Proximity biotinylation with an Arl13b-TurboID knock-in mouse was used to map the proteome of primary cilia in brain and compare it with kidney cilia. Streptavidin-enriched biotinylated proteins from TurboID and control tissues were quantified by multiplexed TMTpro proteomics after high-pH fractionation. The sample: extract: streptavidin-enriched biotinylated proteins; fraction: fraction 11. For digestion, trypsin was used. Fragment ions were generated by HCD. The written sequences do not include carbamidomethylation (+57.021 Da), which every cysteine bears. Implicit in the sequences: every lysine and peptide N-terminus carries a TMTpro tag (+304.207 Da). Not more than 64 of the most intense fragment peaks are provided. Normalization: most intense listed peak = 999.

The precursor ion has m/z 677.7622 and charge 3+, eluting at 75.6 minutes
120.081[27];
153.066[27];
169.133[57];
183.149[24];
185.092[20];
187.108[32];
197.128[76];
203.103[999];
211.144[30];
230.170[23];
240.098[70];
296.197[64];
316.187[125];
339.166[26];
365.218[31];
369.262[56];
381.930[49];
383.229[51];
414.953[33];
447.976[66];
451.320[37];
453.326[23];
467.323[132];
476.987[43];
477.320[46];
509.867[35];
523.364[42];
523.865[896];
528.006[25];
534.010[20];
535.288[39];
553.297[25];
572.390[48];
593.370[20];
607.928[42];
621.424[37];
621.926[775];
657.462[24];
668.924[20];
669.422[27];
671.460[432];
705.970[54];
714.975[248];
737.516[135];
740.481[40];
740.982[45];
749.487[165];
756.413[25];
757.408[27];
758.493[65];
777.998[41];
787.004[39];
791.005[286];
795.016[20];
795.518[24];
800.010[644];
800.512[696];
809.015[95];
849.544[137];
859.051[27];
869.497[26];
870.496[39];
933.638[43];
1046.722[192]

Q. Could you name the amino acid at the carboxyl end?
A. Serine, i.e. S.

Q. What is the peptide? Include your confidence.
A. KPVIPVVSSTVLPS
How sure: 0.99

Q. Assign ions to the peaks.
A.
mz,ion
169.133,int PV-28
183.149,int IP-28
185.092,y2-18
187.108,int VS
197.128,int PV
203.103,y2
211.144,int IP
296.197,int PVV
316.187,y3
369.262,b1^2
383.229,int PVVS
467.323,b3^2
523.865,b4^2
572.390,b5^2
621.926,b6^2
671.460,b7^2
705.970,b8-18^2
714.975,b8^2
737.516,b1
749.487,b9-18^2
758.493,b9^2
800.010,b10-18^2
800.512,b10-18^2 isotope
809.015,b10^2
849.544,b11-18^2
870.496,y9-18
933.638,b3
1046.722,b4

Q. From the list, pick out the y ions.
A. y2 and y3.

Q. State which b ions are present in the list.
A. b1, b3, b4, b5, b6, b7, b8, b9 and b10.

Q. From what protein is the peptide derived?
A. Phosphoinositide 3-kinase regulatory subunit 4 (Pik3r4, Q8VD65), residues 918 to 931.